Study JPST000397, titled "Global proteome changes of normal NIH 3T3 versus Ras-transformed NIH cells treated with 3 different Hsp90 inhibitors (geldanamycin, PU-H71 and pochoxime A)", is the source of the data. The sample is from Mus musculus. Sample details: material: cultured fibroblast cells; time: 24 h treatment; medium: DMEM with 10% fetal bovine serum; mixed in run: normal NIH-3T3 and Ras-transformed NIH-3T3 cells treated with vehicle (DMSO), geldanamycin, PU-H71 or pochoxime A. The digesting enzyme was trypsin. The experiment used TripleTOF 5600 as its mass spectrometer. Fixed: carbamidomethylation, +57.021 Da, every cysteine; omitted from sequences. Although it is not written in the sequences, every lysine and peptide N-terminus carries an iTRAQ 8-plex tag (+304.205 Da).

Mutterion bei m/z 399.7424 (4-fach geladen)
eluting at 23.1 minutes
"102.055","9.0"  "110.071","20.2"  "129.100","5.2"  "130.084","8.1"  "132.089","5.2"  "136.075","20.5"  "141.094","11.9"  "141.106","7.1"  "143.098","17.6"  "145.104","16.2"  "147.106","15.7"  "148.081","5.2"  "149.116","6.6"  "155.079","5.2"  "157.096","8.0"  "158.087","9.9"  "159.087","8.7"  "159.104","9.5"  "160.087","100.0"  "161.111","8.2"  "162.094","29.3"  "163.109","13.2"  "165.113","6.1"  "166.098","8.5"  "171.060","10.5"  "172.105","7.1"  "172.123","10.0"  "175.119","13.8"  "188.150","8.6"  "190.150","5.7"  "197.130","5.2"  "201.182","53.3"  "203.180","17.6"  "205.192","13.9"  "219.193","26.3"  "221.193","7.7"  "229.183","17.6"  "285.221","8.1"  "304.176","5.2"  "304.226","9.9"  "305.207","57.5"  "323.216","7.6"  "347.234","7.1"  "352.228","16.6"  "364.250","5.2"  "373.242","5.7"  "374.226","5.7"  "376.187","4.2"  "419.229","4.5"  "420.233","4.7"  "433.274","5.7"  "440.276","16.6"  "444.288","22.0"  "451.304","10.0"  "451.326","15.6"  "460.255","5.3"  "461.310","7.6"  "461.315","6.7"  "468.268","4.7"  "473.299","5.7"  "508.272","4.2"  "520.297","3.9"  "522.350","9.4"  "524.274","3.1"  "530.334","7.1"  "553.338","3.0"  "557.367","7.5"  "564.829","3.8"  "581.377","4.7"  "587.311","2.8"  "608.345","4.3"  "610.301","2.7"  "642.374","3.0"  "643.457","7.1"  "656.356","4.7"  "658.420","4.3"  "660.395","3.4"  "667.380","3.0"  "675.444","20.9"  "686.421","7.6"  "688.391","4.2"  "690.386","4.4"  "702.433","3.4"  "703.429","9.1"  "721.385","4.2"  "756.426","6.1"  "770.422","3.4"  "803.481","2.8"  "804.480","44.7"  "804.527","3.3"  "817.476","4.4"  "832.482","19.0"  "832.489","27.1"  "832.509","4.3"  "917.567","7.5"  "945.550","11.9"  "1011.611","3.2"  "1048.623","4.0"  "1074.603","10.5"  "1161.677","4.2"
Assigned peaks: imm. E 102.055, b3²⁺ 352.228, y4-NH3²⁺ 374.226, y1 451.326, b1 461.315, y2 522.350, b2-NH3 557.367, a3 675.444, b3-NH3 686.421, b3 703.429, a4 804.480, b4 832.482, a5 917.567, b5 945.550, b6 1074.603
Suggested sequence: RLEELEAK
Estimated confidence: 0.90
Could also be: none
Chemical formula: C56[13C]14H122N18[15N]2O21
Monoisotopic mass: 1594.9504 Da
Error: -6.2 ppm
Explained intensity: 19%
Bond coverage: 6 of 7
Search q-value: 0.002
Source protein: Eukaryotic translation initiation factor 5B (Eif5b, Q05D44)
Protein positions: 367-374
Order not shown by the fragments: L2-E3